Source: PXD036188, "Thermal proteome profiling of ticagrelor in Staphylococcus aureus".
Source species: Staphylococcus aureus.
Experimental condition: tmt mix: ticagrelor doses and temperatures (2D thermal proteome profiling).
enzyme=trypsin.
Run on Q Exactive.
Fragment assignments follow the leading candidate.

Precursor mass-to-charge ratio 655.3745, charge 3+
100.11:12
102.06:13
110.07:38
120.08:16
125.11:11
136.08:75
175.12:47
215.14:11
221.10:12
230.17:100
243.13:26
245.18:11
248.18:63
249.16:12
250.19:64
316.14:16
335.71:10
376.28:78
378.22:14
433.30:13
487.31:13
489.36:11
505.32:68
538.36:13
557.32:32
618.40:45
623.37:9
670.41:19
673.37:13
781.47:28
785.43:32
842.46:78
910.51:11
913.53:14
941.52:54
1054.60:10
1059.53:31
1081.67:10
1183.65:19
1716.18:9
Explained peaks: 376.28 y1 +K(+229.16); 505.32 y2 +E; 618.40 y3 +I; 781.47 y4 +Y; 910.51 y5 +E; 557.32 b3 +(+229.16)-VNN; 670.41 b4 +I; 785.43 b5 +D; 842.46 b6 +G; 941.52 b7 +V; 1054.60 b8 +L; 1183.65 b9 +E; 487.31 y2-H2O; 913.53 a7; 215.14 int(LE-CO); 243.13 int(LE); 102.06 E immonium; 136.08 Y immonium; 230.17 intact tag
Putative IDs: {"(+229.16)-VNNIDGVLEYIEK(+229.16)": "99%"}
Theoretical neutral mass: 1963.1032 Da | Precursor error: -0.8 ppm | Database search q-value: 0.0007 | Measured neutral mass: 1963.102 Da